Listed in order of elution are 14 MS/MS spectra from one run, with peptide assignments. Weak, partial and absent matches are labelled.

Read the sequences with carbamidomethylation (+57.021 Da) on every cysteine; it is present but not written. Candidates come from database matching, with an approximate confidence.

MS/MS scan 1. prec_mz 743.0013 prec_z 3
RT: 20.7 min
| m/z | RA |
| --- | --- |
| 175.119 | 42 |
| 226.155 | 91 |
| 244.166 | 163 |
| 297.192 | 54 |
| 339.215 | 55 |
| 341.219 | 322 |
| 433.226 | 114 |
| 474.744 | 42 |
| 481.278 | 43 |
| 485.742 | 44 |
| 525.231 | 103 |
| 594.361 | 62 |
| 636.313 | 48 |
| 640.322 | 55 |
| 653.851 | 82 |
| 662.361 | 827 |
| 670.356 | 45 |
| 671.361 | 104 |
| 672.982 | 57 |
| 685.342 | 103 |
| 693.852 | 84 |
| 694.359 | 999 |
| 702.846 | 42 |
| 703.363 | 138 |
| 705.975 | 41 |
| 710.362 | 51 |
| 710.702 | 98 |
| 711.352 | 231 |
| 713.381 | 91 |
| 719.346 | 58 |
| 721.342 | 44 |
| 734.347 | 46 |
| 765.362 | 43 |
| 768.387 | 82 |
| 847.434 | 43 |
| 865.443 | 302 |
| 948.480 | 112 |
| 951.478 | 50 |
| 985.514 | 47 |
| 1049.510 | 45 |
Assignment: IPAKTT[+79.9663]PS[+79.9663]PKT[+79.9663]PPGSGEPPK
How sure: 65%
Alternative assignments: IPAKT[+79.9663]TPS[+79.9663]PKT[+79.9663]PPGSGEPPK (25%); none of these (10%)
Annotation (best match):
| m/z | ion |
|---|---|
| 226.16 | y2-H2O |
| 244.17 | y2 |
| 297.19 | int(PAK) |
| 341.22 | y3 |
| 433.23 | y9++ |
| 474.74 | y10-H3PO4++ |
| 525.23 | int(PPGSGE) |
| 594.36 | b6-H3PO4 |
| 636.31 | y12++ |
| 719.35 | y14-H3PO4++ |
| 768.39 | y8 |
| 847.43 | y9-H2O |
| 865.44 | y9 |
| 948.48 | y10-H3PO4 |

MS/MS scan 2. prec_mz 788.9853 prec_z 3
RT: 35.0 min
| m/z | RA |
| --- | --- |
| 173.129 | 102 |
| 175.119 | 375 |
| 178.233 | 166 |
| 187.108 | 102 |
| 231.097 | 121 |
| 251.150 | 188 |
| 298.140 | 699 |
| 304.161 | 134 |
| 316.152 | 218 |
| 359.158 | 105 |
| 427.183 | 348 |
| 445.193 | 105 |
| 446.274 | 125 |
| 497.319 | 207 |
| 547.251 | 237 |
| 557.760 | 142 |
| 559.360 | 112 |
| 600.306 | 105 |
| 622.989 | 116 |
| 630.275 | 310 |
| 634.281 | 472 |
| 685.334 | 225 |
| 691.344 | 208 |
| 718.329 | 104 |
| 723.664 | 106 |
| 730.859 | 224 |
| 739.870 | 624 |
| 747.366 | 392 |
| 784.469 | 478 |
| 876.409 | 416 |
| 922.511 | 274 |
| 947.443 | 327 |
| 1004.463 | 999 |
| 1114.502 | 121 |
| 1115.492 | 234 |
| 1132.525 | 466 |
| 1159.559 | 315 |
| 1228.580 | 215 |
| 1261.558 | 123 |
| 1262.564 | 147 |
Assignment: DAS[+79.9663]PGRGSHS[+79.9663]QSSS[+79.9663]PGALTLGR
How sure: 10%
Alternative assignments: DAS[+79.9663]PGRGSHSQS[+79.9663]SS[+79.9663]PGALTLGR (10%); DAS[+79.9663]PGRGSHSQSS[+79.9663]S[+79.9663]PGALTLGR (10%); DAS[+79.9663]PGRGS[+79.9663]HSQSSS[+79.9663]PGALTLGR (5%); none of these (65%)
Annotation (best match):
| m/z | ion |
|---|---|
| 175.12 | y1 |
| 446.27 | y4 |
| 559.36 | y5 |
| 784.47 | y8 |

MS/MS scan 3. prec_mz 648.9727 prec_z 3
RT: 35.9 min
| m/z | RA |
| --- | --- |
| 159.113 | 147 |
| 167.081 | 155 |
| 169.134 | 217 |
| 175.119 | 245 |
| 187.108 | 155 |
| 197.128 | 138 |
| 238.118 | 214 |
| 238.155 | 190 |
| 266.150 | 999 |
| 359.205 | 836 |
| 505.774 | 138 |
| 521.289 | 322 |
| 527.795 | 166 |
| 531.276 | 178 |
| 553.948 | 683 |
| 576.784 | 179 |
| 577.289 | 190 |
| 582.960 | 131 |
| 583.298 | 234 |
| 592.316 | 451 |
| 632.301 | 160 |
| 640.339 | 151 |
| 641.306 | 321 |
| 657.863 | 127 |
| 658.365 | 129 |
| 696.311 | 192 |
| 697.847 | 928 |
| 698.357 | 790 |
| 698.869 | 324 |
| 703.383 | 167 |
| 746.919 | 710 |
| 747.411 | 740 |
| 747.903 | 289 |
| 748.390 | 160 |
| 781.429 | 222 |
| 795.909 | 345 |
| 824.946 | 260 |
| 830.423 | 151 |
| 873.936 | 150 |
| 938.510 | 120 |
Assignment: VSS[+79.9663]PVLETVQQRT[+79.9663]PSR via the M+1 peak
How sure: 70%
Alternative assignments: VSS[+79.9663]PVLET[+79.9663]VQQRTPSR via the M+1 peak (25%)
Annotation (best match):
| m/z | ion |
|---|---|
| 159.11 | a2 |
| 169.13 | int(PV-CO) |
| 175.12 | y1 |
| 187.11 | b2 |
| 197.13 | int(PV) |
| 359.21 | y3 |
| 527.80 | y9-H3PO4++ |
| 576.78 | y9++ |
| 577.29 | y9++ M+1 |
| 592.32 | y10-H3PO4++ |
| 632.30 | y10-H2O++ |
| 641.31 | y10++ |
| 696.31 | y5 |
| 697.85 | y11++ |
| 746.92 | y13-H3PO4++ |
| 795.91 | y13++ |
| 830.42 | y14-H3PO4++ |
| 873.94 | y15-H3PO4++ |

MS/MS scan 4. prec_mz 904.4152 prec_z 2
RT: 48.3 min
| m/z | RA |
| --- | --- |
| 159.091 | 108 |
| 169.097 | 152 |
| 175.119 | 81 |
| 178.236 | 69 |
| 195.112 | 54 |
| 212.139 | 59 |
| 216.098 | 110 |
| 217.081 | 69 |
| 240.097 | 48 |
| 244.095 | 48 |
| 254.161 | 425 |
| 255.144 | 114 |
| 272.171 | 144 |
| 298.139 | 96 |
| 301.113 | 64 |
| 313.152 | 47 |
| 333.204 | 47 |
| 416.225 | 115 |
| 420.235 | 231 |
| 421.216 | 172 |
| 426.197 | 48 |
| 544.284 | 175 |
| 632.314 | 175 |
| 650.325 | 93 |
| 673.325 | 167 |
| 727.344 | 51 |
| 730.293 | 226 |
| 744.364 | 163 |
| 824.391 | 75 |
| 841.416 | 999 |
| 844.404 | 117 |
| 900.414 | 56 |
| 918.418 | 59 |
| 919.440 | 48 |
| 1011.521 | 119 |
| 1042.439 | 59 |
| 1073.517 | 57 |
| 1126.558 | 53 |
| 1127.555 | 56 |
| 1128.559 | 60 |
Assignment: SGASCPSSKNSSPNSSPR via the M+1 peak
How sure: 80%
Alternative assignments: none of these (20%)
Annotation:
| m/z | ion |
|---|---|
| 175.12 | y1 |
| 216.10 | b3 |
| 254.16 | y2-H2O |
| 255.14 | y2-NH3 |
| 272.17 | y2 |
| 744.36 | y7 |

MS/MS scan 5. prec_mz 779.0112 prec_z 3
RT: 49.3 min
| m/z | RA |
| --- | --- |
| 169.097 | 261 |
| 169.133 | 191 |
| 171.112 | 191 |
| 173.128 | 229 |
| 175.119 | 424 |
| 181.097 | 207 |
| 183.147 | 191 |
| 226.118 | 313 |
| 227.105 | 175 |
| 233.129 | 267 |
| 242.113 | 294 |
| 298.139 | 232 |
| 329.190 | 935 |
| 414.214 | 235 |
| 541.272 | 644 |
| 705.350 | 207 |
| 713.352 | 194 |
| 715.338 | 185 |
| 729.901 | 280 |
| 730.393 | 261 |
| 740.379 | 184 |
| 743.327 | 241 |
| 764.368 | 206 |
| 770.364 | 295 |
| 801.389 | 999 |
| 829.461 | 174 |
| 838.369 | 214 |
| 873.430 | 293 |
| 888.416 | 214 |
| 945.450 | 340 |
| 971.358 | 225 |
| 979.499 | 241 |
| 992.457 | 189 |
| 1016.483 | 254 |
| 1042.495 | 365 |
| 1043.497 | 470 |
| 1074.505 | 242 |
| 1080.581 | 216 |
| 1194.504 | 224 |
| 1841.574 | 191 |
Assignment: ANGLPSGPETAS[+79.9663]EPGSPYPDGPR via the M+2 peak
How sure: 40%
Alternative assignments: ANGLPS[+79.9663]GPETASEPGSPYPDGPR via the M+2 peak (30%); ANGLPSGPET[+79.9663]ASEPGSPYPDGPR via the M+2 peak (15%); none of these (15%)
Annotation (best match):
| m/z | ion |
|---|---|
| 175.12 | y1 |
| 242.11 | int(PSG) |
| 329.19 | y3 |
| 541.27 | y5 |
| 801.39 | y7 |
| 888.42 | y8 |
| 945.45 | y9 |
| 1042.50 | y10 |
| 1043.50 | y10 M+1 |

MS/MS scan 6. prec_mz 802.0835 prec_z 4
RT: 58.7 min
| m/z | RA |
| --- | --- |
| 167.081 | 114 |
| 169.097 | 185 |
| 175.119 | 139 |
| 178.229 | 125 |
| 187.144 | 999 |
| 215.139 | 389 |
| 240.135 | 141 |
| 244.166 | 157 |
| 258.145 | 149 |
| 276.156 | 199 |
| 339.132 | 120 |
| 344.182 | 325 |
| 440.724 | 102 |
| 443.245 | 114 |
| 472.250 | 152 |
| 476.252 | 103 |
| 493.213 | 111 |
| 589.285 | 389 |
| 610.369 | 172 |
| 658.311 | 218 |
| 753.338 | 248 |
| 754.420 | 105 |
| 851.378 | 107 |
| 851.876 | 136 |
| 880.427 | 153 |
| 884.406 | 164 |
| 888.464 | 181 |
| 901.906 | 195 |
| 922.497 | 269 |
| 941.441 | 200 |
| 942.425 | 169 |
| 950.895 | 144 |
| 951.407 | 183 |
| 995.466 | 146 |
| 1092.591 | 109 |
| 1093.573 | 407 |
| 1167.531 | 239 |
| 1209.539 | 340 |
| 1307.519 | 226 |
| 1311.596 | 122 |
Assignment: TLEVVS[+79.9663]PSQSVTGSAGHT[+79.9663]PYYQS[+79.9663]PTDEK
How sure: 25%
Alternative assignments: TLEVVS[+79.9663]PSQSVTGS[+79.9663]AGHTPYYQS[+79.9663]PTDEK (25%); TLEVVS[+79.9663]PSQSVT[+79.9663]GSAGHTPYYQS[+79.9663]PTDEK (20%); none of these (30%)
Annotation (best match):
| m/z | ion |
|---|---|
| 187.14 | a2 |
| 215.14 | b2 |
| 258.15 | y2-H2O |
| 276.16 | y2 |
| 344.18 | b3 |
| 443.25 | b4 |
| 589.29 | y5 |
| 658.31 | y6-H3PO4 |
| 950.90 | y17-H3PO4++ |
| 1209.54 | y10-H3PO4 |
| 1307.52 | y10 |

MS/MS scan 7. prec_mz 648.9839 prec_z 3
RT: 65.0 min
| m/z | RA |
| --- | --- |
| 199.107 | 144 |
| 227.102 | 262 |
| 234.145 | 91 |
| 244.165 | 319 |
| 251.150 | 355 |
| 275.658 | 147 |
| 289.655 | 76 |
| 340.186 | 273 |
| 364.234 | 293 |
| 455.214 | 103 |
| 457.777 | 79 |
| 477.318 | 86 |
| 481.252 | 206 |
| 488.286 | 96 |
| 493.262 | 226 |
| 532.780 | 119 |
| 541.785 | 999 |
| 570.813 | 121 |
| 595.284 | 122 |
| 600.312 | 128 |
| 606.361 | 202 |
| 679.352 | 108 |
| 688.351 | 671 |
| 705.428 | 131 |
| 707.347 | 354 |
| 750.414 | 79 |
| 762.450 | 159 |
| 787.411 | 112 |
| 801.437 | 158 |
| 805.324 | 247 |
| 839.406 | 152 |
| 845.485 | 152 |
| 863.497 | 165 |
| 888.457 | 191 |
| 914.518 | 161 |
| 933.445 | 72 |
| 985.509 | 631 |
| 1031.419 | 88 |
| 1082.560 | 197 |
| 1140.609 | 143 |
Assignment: SRPAS[+79.9663]PEPELLPELDSK
How sure: 80%
Alternative assignments: S[+79.9663]RPASPEPELLPELDSK (10%)
Annotation (best match):
| m/z | ion |
|---|---|
| 234.15 | y2 |
| 289.66 | b6-H3PO4++ |
| 340.19 | int(PEL) |
| 455.21 | int(PELD) |
| 481.25 | b5-H3PO4 |
| 570.81 | y10++ |
| 688.35 | y6 |
| 707.35 | b7-H3PO4 |
| 801.44 | y7 |
| 805.32 | b7 |
| 914.52 | y8 |
| 933.45 | b9-H3PO4 |
| 1031.42 | b9 |
| 1140.61 | y10 |

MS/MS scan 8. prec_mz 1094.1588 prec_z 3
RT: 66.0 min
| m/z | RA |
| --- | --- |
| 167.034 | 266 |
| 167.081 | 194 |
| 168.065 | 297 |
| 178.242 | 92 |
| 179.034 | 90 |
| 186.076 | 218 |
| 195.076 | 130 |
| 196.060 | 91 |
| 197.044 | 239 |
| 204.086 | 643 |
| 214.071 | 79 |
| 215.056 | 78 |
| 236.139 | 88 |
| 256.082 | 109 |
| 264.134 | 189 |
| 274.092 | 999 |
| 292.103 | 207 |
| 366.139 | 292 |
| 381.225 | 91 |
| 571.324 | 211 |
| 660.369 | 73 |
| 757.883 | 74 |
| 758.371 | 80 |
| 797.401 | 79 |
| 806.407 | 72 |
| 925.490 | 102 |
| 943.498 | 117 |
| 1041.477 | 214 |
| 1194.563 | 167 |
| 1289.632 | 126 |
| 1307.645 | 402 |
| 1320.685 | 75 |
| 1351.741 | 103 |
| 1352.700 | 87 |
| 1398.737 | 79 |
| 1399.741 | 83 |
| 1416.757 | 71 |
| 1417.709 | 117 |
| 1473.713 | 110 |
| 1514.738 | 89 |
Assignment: VKEVHDELEDLPS[+79.9663]PPPPLS[+79.9663]PPPTTS[+79.9663]PHK
How sure: 70%
Alternative assignments: VKEVHDELEDLPS[+79.9663]PPPPLS[+79.9663]PPPT[+79.9663]TSPHK (10%); VKEVHDELEDLPS[+79.9663]PPPPLS[+79.9663]PPPTT[+79.9663]SPHK (10%)
Annotation (best match):
| m/z | ion |
|---|---|
| 381.23 | y3 |
| 757.88 | y14-H3PO4++ |
| 806.41 | y15-H3PO4++ |
| 943.50 | y9-H3PO4 |
| 1041.48 | y9 |
| 1194.56 | b10 |
| 1289.63 | b11-H2O |
| 1307.65 | b11 |
| 1417.71 | y13-H3PO4 |
| 1473.71 | b13-H3PO4 |
| 1514.74 | y14-H3PO4 |

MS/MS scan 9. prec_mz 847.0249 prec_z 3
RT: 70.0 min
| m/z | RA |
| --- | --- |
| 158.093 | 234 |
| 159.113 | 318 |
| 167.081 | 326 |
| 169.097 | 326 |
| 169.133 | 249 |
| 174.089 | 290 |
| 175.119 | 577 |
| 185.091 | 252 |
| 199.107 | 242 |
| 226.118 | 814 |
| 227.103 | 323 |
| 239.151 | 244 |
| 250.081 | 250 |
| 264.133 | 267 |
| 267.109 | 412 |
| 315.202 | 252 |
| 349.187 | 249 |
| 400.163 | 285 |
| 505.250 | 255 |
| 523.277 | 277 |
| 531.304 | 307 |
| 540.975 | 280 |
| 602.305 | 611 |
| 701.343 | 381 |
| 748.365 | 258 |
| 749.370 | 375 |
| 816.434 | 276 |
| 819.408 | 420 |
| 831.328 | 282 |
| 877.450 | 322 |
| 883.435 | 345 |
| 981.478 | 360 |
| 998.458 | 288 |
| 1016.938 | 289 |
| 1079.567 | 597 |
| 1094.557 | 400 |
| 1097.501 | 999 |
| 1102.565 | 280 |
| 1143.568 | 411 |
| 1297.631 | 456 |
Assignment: S[+79.9663]VCTLQITDTTGS[+79.9663]HQFPAMQR via the M+1 peak
How sure: 15%
Alternative assignments: S[+79.9663]VCT[+79.9663]LQITDTTGSHQFPAMQR via the M+1 peak (15%); S[+79.9663]VCTLQIT[+79.9663]DTTGSHQFPAMQR via the M+1 peak (15%); S[+79.9663]VCTLQITDT[+79.9663]TGSHQFPAMQR via the M+1 peak (10%); none of these (45%)
Annotation (best match):
| m/z | ion |
|---|---|
| 158.09 | y1-NH3 |
| 169.10 | b2-H3PO4 |
| 175.12 | y1 |
| 505.25 | y4 |
| 602.31 | y5 |
| 749.37 | y6 |
| 831.33 | b14++ |
| 877.45 | y7 |

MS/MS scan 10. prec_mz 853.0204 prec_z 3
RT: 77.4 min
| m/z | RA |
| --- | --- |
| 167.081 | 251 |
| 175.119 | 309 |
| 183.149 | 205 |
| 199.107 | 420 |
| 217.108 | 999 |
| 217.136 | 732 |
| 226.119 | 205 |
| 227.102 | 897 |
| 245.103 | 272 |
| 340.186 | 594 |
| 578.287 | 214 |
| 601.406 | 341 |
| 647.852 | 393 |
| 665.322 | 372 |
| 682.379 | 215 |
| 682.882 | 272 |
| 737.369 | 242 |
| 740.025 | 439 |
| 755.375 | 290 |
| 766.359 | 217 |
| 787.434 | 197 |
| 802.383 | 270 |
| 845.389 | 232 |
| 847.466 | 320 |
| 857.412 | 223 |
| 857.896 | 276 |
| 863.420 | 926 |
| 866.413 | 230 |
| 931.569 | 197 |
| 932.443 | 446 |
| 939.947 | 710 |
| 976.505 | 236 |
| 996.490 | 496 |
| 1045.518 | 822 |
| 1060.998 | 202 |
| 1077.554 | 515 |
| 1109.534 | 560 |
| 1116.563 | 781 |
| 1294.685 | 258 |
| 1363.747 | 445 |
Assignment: SRQS[+79.9663]LNS[+79.9663]PS[+79.9663]PGETEMDLLVTR
How sure: 30%
Alternative assignments: S[+79.9663]RQSLNS[+79.9663]PS[+79.9663]PGETEMDLLVTR (25%); SRQSLNS[+79.9663]PS[+79.9663]PGET[+79.9663]EMDLLVTR (15%); S[+79.9663]RQS[+79.9663]LNS[+79.9663]PSPGETEMDLLVTR (5%); none of these (25%)
Annotation (best match):
| m/z | ion |
|---|---|
| 175.12 | y1 |
| 601.41 | y5 |
| 847.47 | y7 |
| 976.51 | y8 |
| 1077.55 | y9 |

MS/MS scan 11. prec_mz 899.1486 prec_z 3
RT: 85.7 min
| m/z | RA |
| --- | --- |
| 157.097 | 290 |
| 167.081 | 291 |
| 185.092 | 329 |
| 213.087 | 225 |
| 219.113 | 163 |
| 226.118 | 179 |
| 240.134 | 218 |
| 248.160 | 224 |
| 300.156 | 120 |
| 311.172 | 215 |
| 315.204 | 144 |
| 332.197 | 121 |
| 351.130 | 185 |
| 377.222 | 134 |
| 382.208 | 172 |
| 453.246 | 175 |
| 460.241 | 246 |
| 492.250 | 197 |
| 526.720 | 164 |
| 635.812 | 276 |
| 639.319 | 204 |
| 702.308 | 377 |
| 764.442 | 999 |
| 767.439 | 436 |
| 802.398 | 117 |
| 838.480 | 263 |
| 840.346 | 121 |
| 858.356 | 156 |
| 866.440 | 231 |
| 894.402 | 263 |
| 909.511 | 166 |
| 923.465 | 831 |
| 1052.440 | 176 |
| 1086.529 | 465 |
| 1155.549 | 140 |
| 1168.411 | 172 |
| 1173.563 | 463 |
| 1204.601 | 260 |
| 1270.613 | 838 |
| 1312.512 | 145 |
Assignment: no peptide assigned

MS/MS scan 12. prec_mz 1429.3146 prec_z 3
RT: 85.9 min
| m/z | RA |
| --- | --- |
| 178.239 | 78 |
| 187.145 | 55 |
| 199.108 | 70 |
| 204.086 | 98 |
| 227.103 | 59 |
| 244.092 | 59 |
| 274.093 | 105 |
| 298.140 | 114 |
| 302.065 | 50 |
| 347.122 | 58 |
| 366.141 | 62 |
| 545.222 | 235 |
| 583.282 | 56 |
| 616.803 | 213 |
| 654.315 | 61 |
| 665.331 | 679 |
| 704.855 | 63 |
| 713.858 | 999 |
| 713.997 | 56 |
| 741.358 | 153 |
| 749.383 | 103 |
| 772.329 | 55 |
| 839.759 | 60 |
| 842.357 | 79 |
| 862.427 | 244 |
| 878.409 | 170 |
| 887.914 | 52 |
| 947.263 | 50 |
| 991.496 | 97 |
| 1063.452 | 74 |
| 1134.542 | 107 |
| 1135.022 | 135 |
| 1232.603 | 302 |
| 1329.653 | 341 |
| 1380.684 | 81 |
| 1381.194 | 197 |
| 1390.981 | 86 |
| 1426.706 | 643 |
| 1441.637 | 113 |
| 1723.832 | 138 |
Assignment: DQAT[+79.9663]SMSQLHLICGGPLEPTSSGDPEAPPPGSLHSAFSSSR
How sure: 90%
Mods: phosphorylation on T4 | Precursor error: +3.0 ppm | Bond coverage: 12 of 40 | Residues the ladder does not order: D1-Q2, A3-E18, P19-D24, P25-E26, P30-S32, F37-R41
Annotation:
| m/z | ion |
|---|---|
| 199.11 | int(PT) |
| 227.10 | int(EP) |
| 244.09 | b2 |
| 298.14 | int(PEA) |
| 347.12 | int(SSGD) |
| 545.22 | int(PTSSGD) |
| 583.28 | y5 |
| 616.80 | y12++ |
| 654.32 | y6 |
| 665.33 | y13++ |
| 704.86 | y14-H2O++ |
| 713.86 | y14++ |
| 741.36 | y7 |
| 749.38 | y15++ |
| 862.43 | y17++ |
| 878.41 | y8 |
| 991.50 | y9 |
| 1134.54 | y23++ |
| 1232.60 | y12 |
| 1329.65 | y13 |
| 1426.71 | y14 |
| 1723.83 | y17 |

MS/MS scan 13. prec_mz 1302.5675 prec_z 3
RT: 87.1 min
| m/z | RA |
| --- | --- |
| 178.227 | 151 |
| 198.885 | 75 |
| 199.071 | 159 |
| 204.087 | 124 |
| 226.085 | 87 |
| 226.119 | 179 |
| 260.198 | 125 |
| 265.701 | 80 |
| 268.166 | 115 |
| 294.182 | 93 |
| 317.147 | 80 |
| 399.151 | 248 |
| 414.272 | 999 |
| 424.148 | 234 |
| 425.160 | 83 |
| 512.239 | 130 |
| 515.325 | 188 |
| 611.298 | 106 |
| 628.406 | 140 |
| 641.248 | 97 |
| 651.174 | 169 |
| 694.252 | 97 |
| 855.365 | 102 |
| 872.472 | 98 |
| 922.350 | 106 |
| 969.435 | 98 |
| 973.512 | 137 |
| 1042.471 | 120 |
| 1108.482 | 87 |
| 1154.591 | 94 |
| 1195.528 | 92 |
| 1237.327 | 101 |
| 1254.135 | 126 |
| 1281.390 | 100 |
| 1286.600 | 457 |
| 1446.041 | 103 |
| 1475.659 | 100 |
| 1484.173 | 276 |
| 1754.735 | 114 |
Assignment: QNS[+79.9663]EEASLPGEDIVEDN[+0.9840]KSCNCEFVTEDLTPGLK
How sure: 20%
Alternative assignments: QNS[+79.9663]EEASLPGEDIVEDNKSCN[+0.9840]CEFVTEDLTPGLK (20%); QNS[+79.9663]EEASLPGEDIVEDNKSCNCEFVTEDLTPGLK via the M+1 peak (10%); QNSEEAS[+79.9663]LPGEDIVEDNKSCNCEFVTEDLTPGLK via the M+1 peak (5%); none of these (45%)
Annotation (best match):
| m/z | ion |
|---|---|
| 226.09 | b2-NH3 |
| 260.20 | y2 |
| 268.17 | int(LPG) |
| 399.15 | int(PGED) |
| 414.27 | y4 |
| 512.24 | int(PGEDI) |
| 515.33 | y5 |
| 628.41 | y6 |
| 641.25 | b6-H3PO4 |
| 651.17 | b5-NH3 |
| 872.47 | y8 |
| 973.51 | y9 |
| 1475.66 | y26-NH3++ |
| 1484.17 | y26++ |

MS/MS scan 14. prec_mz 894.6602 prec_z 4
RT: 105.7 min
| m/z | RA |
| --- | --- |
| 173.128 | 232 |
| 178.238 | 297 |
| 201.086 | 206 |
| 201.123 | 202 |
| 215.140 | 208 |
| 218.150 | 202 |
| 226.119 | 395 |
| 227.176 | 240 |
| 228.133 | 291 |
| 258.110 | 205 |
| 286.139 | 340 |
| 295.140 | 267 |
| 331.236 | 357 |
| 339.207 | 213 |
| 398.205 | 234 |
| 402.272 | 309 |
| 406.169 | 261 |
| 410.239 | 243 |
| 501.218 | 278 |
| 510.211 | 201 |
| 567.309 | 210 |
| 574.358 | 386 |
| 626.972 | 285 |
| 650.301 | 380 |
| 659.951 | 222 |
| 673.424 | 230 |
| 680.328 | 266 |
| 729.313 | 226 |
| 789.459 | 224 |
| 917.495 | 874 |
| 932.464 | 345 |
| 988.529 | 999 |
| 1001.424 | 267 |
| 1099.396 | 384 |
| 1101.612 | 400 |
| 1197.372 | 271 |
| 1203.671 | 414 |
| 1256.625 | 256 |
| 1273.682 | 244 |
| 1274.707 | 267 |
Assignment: RLS[+79.9663]NVSS[+79.9663]S[+79.9663]GSINLLES[+79.9663]PQLATLAEDVTAALAK
How sure: 20%
Alternative assignments: RLS[+79.9663]NVS[+79.9663]S[+79.9663]SGSINLLES[+79.9663]PQLATLAEDVTAALAK (20%); RLS[+79.9663]NVS[+79.9663]SS[+79.9663]GSINLLES[+79.9663]PQLATLAEDVTAALAK (15%); RLS[+79.9663]NVSSS[+79.9663]GS[+79.9663]INLLES[+79.9663]PQLATLAEDVTAALAK (10%); none of these (35%)
Annotation (best match):
| m/z | ion |
|---|---|
| 201.09 | int(AE) |
| 201.12 | y2-NH3 |
| 215.14 | int(TL) |
| 218.15 | y2 |
| 226.12 | int(PQ) |
| 227.18 | int(LL) |
| 228.13 | int(IN) |
| 331.24 | y3 |
| 402.27 | y4 |
| 410.24 | int(PQLA) |
| 574.36 | y6 |
| 650.30 | b5 |
| 673.42 | y7 |
| 729.31 | b13-H3PO4++ |
| 917.50 | y9 |
| 988.53 | y10 |
| 1101.61 | y11 |
| 1197.37 | b10-H2O |
| 1273.68 | y13 |

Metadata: Organism of origin: Mus musculus. Cortex homogenized in ammonium bicarbonate with inhibitors, acetone precipitated, reduced/alkylated (iodoethanol), barocycler trypsin digestion, C18 desalting, PolyMAC phosphopeptide enrichment; nanoLC C18 160-min gradient, Orbitrap Fusion Lumos DDA HCD. Experimental condition: strain: C57; material: sensorimotor cortex homogenate; treatment: alpha-synuclein preformed fibrils; time: 3 months post-injection; extract: phosphopeptide enrichment (PolyMAC). The protease here was trypsin. Data were collected with HCD fragmentation on Orbitrap Fusion Lumos.